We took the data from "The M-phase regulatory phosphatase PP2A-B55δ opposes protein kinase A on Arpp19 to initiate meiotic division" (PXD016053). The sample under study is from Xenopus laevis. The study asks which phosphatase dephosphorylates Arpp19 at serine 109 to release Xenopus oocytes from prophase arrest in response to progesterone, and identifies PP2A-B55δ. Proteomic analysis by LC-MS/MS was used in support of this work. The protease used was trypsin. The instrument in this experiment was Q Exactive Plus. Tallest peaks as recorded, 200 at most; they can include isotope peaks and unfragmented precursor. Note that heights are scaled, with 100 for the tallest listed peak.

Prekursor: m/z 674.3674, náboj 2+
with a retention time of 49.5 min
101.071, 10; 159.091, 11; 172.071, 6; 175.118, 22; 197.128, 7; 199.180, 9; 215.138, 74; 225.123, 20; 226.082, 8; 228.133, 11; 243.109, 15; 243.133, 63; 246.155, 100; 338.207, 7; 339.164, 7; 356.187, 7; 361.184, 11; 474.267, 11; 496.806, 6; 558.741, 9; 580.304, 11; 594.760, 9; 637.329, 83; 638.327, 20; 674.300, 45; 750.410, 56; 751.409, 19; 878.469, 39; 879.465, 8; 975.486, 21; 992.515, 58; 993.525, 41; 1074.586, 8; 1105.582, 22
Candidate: ELINQIYLDAR 99%
Modifications: none
Molecular formula: C60H98N16O19
Explained intensity: 82%
Observed mass: 1346.720 Da
Stretches of unproven order: E1-L2
Identified fragments: 101.07 = Imm-Q, 175.12 = y1+, 215.14 = a2+, 225.12 = b2-H2O+, 228.13 = internal-IN, 243.11 = internal-NQ, 243.13 = b2+, 246.16 = y2+, 338.21 = b3-H2O+, 361.18 = y3+, 474.27 = y4+, 580.30 = b5-H2O+, 637.33 = y5+, 638.33 = y5+ isotope, 750.41 = y6+, 751.41 = y6+ isotope, 878.47 = y7+, 879.47 = y7+ isotope, 975.49 = y8-NH3+, 992.52 = y8+, 993.53 = y8+ isotope